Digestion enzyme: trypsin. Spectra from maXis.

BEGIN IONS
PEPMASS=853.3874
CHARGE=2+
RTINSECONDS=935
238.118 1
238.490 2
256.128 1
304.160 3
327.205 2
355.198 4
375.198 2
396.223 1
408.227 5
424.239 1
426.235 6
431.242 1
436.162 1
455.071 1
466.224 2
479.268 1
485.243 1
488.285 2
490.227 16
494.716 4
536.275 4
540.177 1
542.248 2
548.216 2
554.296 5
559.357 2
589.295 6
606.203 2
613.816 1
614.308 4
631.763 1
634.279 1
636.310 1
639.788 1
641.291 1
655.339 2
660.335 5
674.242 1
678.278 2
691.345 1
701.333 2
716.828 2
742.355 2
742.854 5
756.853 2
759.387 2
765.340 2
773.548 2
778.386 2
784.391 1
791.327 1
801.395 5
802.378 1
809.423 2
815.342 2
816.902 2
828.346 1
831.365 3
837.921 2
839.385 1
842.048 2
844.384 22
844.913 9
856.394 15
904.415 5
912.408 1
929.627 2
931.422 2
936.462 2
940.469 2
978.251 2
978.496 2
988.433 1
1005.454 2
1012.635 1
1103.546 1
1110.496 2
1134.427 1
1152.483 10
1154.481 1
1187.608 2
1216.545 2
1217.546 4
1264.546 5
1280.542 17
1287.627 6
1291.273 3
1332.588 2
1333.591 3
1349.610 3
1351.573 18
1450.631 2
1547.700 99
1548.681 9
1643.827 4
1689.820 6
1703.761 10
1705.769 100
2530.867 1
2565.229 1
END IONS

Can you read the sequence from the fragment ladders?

The neutral mass is 1704.760 Da for the 2+ precursor at m/z 853.3874.

y series, read from the C-terminus, starting from water plus a proton (19.018):
y2 304.160: +285.142 = perhaps E + R, or V + W (order unknown)
y3 375.198: +71.038 = A
y4 490.227: +115.029 = D
y5 589.295: +99.068 = V
y6 660.335: +71.040 = A
y8 904.415: +244.080 = perhaps D + E, or M(+15.99) + P (order unknown)
y9 1005.454: +101.039 = T
y10 1152.483: +147.029 = M(+15.99)
y11 1280.542: +128.059 = Q
y12 1351.573: +71.031 = A
y13 1450.631: +99.058 = V
y14 1547.700: +97.069 = P
Intact peptide (MH+) less the final y ion: 158.07 = perhaps A + S, or G + T (order unknown)

Take a proton (1.007) as the start and read the b series from the N-terminus:
b ion 256.128: +255.121 = a stretch that the mass alone does not identify
b ion 355.198: +99.070 = V
b ion 426.235: +71.037 = A
b ion 554.296: +128.061 = Q
b ion 701.333: +147.037 = M(+15.99)
b ion 802.378: +101.045 = T
b ion 931.422: +129.044 = E
b ion 1216.545: +285.123 = a stretch that the mass alone does not identify

Across the two ladders, b 931.422 to the complement of y 660.335: 115.02 = D

Combined: [158.07 Da]PVAQM(+15.99)TEDAVDA[285.142 Da]. These steps give only the mass of each gap.

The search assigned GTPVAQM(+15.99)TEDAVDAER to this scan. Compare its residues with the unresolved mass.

The gap of 158.07 is GT, calculated 158.069.
The gap of 285.142 is ER, calculated 285.144.
Its calculated mass is 1704.762 Da, and the precursor gives 1704.760.

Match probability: 0.99
Peak assignments:
* 304.160 = y2+
* 375.198 = y3+
* 490.227 = y4+
* 589.295 = y5+
* 660.335 = y6+
* 904.415 = y8+
* 1005.454 = y9+
* 1152.483 = y10+
* 1280.542 = y11+
* 1351.573 = y12+
* 1450.631 = y13+
* 1547.700 = y14+
* 256.128 = b3+
* 355.198 = b4+
* 426.235 = b5+
* 554.296 = b6+
* 701.333 = b7+
* 802.378 = b8+
* 931.422 = b9+
* 1216.545 = b12+
* 988.433 = y9-NH3+
* 494.716 = y9-NH3++
* 631.763 = y11-H2O++
* 1333.591 = y12-H2O+
* 716.828 = y13-H2O++
* 765.340 = y14-H2O++
* 238.118 = b3-H2O+
* 408.227 = b5-H2O+
* 536.275 = b6-H2O+
* 327.205 = a4+
* 844.384 = parent-H2O++
* 1705.769 = parent+
* 396.223 = internal PVAQ